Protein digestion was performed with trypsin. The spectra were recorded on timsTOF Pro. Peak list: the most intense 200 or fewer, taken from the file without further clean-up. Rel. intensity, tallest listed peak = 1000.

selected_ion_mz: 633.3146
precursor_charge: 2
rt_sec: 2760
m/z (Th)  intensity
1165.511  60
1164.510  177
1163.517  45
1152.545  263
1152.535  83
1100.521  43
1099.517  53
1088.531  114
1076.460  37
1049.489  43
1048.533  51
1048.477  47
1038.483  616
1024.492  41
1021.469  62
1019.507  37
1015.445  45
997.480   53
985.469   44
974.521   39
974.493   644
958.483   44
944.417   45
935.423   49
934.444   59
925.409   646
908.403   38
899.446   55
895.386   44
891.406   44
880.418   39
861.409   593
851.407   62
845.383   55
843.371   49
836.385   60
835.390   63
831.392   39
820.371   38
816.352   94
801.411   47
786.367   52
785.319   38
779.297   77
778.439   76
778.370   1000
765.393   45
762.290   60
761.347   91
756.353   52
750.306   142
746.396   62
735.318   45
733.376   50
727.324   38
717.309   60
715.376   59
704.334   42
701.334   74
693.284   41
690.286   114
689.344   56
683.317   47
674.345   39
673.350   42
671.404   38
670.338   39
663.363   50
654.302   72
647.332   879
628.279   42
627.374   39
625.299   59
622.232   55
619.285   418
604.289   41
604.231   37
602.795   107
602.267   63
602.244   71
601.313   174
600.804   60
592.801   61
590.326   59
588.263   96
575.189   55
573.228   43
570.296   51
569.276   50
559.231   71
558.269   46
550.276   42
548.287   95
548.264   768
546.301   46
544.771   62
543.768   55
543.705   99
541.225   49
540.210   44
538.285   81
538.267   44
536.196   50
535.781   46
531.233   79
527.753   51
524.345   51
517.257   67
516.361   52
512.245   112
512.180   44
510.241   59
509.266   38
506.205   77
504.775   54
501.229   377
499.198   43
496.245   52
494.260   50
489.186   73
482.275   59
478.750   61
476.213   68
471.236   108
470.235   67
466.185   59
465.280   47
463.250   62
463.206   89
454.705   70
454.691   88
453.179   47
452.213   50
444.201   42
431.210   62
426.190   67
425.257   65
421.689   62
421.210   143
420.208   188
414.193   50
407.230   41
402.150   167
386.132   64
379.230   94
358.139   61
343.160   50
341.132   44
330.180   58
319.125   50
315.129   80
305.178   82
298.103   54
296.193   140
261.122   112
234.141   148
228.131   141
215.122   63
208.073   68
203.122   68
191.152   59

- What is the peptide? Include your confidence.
  LNLM(ox)MVQDASK [98%]

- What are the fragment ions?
  234.141 is y2, 305.178 is y3, 420.208 is y4, 548.264 is y5, 647.332 is y6, 778.370 is y7, 925.409 is y8, 463.206 is y8^2, 1038.483 is y9, 1152.535 is y10, 228.131 is b2, 619.285 is b5, 531.233 is y5-17, 761.347 is y7-17, 861.409 is y8-64, 431.210 is y8-64^2, 454.691 is y8-17^2, 974.493 is y9-64, 1021.469 is y9-17, 1088.531 is y10-64, 470.235 is b4-18, 471.236 is b4-17, 602.267 is b5-17, 701.334 is b6-17, 944.417 is b8-17, 1015.445 is b9-17, 601.313 is parent-64^2, 315.129 is QDA internal, 343.160 is VQD internal, 414.193 is VQDA internal, 506.205 is NLM(ox)M internal

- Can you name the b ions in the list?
  b2 and b5.